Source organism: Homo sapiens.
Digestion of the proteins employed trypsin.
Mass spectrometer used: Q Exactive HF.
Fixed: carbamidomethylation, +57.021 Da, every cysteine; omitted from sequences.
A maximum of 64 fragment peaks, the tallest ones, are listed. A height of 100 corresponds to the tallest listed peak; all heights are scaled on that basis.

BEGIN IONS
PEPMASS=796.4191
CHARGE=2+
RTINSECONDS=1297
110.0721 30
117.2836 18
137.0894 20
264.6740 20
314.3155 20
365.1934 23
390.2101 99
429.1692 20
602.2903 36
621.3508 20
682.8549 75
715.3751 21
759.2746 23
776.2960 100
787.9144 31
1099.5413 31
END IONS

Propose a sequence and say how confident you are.
1. VQHKQQQLPDGTGR - near certain, 99%

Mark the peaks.
y4: 390.21
y6: 602.29
y7: 715.38
y10: 1099.54
y12²⁺: 682.85
b3: 365.19
b5: 621.35
immonium H: 110.07

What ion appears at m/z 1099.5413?
m/z 1099.5413 is due to y10, that is, the last 10 residues (QQQLPDGTGR), charge 1+.